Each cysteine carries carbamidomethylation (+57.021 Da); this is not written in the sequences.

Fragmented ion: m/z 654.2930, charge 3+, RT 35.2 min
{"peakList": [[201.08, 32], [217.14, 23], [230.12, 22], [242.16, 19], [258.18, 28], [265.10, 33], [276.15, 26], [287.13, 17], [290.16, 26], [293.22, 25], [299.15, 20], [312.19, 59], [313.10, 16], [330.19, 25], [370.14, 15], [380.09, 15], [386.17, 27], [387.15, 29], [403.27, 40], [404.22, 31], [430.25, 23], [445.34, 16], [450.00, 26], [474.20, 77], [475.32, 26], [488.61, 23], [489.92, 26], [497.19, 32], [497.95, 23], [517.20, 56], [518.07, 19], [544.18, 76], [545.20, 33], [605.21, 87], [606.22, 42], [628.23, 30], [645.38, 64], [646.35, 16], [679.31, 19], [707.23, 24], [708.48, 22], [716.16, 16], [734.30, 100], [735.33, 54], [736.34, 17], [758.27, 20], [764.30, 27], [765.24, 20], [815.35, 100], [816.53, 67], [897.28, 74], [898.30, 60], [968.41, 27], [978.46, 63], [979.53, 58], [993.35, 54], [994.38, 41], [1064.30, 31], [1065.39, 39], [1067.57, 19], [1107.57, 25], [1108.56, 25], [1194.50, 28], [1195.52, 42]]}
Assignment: RCLNYGNDAYEMALDR [99%]
Formula: C81H125N25O28S2
Calculated mass: 1959.8567 Da
Mass error: +0.2 ppm
Backbone bonds with an ion: 11 of 15
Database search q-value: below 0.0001
Source protein: Uncharacterized protein YerC (yerC, Q7BVT7)
Position in protein: 78-93
Protein's organism: Bacillus subtilis
Observed mass: 1959.857 Da
Order not shown by the fragments: R1-L3, N7-D8, D15-R16
Labelled peaks:
mz,ion
290.16,y2
299.15,b2-H2O
386.17,y3-NH3
403.27,y3
430.25,b3
474.20,y4
475.32,y4 13C
488.61,b8-NH3++ or b8-H2O++
497.19,b8++
544.18,b4
545.20,b4 13C
605.21,y5
606.22,y5 13C
628.23,y11++
707.23,b5
734.30,y6
735.33,y6 13C
764.30,b6
897.28,y7
968.41,y8
993.35,b8
994.38,b8 13C
1064.30,b9

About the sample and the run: The sample was prepared from Bacillus subtilis subsp. subtilis NCIB 3610 = ATCC 6051 = DSM 10. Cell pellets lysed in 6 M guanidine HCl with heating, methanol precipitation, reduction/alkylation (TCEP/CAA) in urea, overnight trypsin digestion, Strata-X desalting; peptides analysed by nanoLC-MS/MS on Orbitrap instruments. The sample: strain: NCIB 3610; material: pellicle biofilm cells; time: 32 h. The protease here was trypsin. Ion dissociation was performed by HCD. Expect fragment mass errors of up to 0.5 m/z.